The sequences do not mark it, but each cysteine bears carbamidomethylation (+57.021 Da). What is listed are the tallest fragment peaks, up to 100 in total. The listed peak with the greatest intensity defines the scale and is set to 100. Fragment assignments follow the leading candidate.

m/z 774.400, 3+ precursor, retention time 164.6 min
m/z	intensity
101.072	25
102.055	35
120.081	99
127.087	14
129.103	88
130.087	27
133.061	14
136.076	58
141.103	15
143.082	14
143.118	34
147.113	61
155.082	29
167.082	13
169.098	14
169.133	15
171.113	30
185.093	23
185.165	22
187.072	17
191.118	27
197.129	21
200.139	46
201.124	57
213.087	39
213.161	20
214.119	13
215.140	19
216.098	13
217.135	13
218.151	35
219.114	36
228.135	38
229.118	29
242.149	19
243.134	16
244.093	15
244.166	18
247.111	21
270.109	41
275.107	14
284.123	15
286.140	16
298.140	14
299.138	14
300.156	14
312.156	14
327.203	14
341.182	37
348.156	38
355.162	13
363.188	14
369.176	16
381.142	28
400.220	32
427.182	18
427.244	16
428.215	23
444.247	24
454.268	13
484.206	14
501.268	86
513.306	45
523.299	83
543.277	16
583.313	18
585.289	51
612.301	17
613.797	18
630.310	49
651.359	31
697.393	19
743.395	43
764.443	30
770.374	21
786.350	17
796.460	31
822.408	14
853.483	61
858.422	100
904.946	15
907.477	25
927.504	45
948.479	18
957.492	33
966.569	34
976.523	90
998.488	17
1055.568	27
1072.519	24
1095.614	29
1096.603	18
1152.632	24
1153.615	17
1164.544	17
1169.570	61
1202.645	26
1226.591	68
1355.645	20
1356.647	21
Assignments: 147.113 -> y(1), 218.151 -> y(2), 444.247 -> y(4), 501.268 -> y(5), 630.310 -> y(6), 743.395 -> y(7), 858.422 -> y(8), 957.492 -> y(9), 1072.519 -> y(10), 1169.570 -> y(11), 585.289 -> y(11)^2+, 1226.591 -> y(12), 613.797 -> y(12)^2+, 1355.645 -> y(13), 904.946 -> y(18)^2+, 513.306 -> b(5), 697.393 -> b(7), 796.460 -> b(8), 853.483 -> b(9), 427.244 -> b(9)^2+, 966.569 -> b(10), 1095.614 -> b(11), 1152.632 -> b(12), 129.103 -> y(1)-18, 130.087 -> y(1)-17, 200.139 -> y(2)-18, 201.124 -> y(2)-17, 612.301 -> y(6)-18, 141.103 -> b(3)-18^2+, 270.109 -> int(GPD), 284.123 -> int(EGP), 298.140 -> int(PEA), 300.156 -> int(GLE), 312.156 -> int(DVP), 341.182 -> int(PSVG), 355.162 -> int(GPEA), 369.176 -> int(GDVP), 400.220 -> int(KGDV), 427.182 -> int(PDVD), 454.268 -> int(PSVGL), 583.313 -> int(PSVGLE), 102.055 -> imm(E), 1356.647 -> y(13) iso1
Peptide: IKGDVPSVGLEGPDVDLQ[Deamidated]GPEAK (firm, 99%)
Elemental formula: C101H165N25O37
Calculated mass: 2320.1798 Da
Share of listed intensity explained: 51%
Bonds covered: 16 of 22
From protein: Neuroblast differentiation-associated protein AHNAK (AHNAK, Q09666)
Location: 5208-5230
Order not shown by the fragments: I1-V5, P6-S7, P20-E21

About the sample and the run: Organism(s): Homo sapiens. Experimental condition: material: cells; extract: HLA class I bound peptides (immunoprecipitation); fraction: SCX fraction 1. Spectra were acquired by HCD fragmentation.